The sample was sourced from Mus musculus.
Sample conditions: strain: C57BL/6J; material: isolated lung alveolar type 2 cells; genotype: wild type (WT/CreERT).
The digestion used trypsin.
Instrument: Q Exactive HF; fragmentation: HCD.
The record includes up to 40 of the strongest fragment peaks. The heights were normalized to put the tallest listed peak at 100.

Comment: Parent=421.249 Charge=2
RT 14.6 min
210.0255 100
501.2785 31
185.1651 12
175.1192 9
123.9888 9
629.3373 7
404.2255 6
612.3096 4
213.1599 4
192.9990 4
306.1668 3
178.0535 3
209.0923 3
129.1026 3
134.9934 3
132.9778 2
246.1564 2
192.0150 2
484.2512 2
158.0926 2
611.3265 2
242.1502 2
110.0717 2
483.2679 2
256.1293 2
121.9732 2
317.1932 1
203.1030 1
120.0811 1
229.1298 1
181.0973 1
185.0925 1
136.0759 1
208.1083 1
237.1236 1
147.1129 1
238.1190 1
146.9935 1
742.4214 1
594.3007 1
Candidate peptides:
* VLQPSAAR [confident]
Mods: none; Chemical formula: C36H64N12O11; Monoisotopic mass: 840.4818 Da; Matched intensity: 39%; Bond coverage: 7 of 7; Taxon: Mus musculus; Measured neutral mass: 840.483 Da; Order taken from the database: none
Fragment ions: {"158.0926": "y1-NH3", "175.1192": "y1", "185.1651": "a2", "213.1599": "b2", "229.1298": "y2-NH3", "238.1190": "int. PSA-H2O", "246.1564": "y2", "256.1293": "int. PSA", "306.1668": "y6-H2O²⁺", "317.1932": "y3", "404.2255": "y4", "483.2679": "y5-H2O", "484.2512": "y5-NH3", "501.2785": "y5", "611.3265": "y6-H2O", "612.3096": "y6-NH3", "629.3373": "y6", "742.4214": "y7"}